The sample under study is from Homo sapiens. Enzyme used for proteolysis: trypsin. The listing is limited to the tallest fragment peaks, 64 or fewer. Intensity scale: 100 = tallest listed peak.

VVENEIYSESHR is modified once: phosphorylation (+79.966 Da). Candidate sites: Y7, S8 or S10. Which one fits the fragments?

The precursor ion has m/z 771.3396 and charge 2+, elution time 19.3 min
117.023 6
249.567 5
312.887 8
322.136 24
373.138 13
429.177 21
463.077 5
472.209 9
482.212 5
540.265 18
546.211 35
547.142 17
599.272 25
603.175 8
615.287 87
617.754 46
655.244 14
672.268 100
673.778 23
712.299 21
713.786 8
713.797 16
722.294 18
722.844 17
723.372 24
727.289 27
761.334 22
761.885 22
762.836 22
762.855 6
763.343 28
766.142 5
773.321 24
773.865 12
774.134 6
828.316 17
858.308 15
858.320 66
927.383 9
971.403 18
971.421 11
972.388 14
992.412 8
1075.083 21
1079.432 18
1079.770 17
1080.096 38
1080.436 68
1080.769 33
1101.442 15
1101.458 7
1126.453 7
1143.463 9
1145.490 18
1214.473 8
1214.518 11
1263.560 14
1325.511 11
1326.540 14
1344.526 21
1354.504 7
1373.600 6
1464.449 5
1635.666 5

The observation of y5 at 615.287 and b7 at 927.383 is consistent with Y7 and inconsistent with S8. The observation of y5 at 615.287, b7 at 927.383 and b9 at 1143.463 is consistent with Y7 and inconsistent with S10. The modification is assigned to Y7: VVENEIY[Phospho]SESHR.

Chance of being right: 0.99
Annotation: 672.268 = y10^2; 615.287 = y5; 763.343 = precursor-NH3^2+i; 762.836 = precursor-NH3^2; 971.403 = y7; 547.142 = Y[Phospho]SES internal; 858.308 = y6; 373.138 = ENE internal; 1325.511 = y10-H2O; 927.383 = b7; 1143.463 = b9; 1214.473 = y9; 1126.453 = b9-NH3